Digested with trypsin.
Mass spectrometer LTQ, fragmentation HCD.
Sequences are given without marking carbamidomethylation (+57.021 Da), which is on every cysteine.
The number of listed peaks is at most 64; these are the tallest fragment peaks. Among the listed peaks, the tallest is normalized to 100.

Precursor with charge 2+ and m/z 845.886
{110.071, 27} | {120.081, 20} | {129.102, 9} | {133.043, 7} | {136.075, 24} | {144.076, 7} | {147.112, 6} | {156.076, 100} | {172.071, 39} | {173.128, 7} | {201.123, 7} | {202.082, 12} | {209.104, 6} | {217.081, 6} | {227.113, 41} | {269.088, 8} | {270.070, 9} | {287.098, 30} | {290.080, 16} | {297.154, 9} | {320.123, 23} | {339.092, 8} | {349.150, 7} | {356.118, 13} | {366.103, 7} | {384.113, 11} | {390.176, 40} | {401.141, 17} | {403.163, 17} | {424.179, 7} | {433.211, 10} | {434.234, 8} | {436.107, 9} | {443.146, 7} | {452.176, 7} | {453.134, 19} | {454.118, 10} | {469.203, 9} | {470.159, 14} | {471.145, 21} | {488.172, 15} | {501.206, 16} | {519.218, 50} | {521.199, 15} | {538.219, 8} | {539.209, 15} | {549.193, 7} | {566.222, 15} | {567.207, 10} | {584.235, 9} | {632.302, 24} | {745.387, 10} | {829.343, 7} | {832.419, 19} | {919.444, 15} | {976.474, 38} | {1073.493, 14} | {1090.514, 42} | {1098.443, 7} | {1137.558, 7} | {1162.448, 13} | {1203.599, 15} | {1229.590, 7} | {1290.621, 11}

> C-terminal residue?
Histidine (H)

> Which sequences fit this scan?
NGDNSLNGSSLIEYAH, 99%

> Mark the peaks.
{"immonium H": 110.07, "immonium Y": 136.08, "a_2": 144.08, "y_1": 156.08, "b_2": 172.07, "SL-CO internal": 173.13, "SL internal": 201.12, "NS internal": 202.08, "y_2-H2O": 209.10, "y_2": 227.11, "b_3-H2O": 269.09, "b_3-NH3": 270.07, "b_3": 287.10, "b_4-NH3": 384.11, "y_3": 390.18, "b_4": 401.14, "b_5-H2O": 470.16, "b_5-NH3": 471.15, "b_5": 488.17, "y_4-H2O": 501.21, "y_4": 519.22, "b_6-NH3": 584.24, "y_5": 632.30, "y_6": 745.39, "y_7": 832.42, "y_8": 919.44, "y_9": 976.47, "y_10-NH3": 1073.49, "y_10": 1090.51, "y_11": 1203.60, "y_12": 1290.62}

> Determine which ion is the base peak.
What appears at m/z 156.076 is y_1, namely the last residue (H), charge 1+.

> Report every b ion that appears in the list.
b2, b3, b4 and b5.

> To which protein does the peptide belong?
Probable elongation factor 1-gamma 2 (At1g57720, Q9FVT2), residues 78 to 93; the same sequence is also encoded elsewhere (other genes: 3).

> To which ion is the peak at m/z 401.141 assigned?
mz=401.141; ion=b_4; description=the first 4 residues (NGDN), charge 1+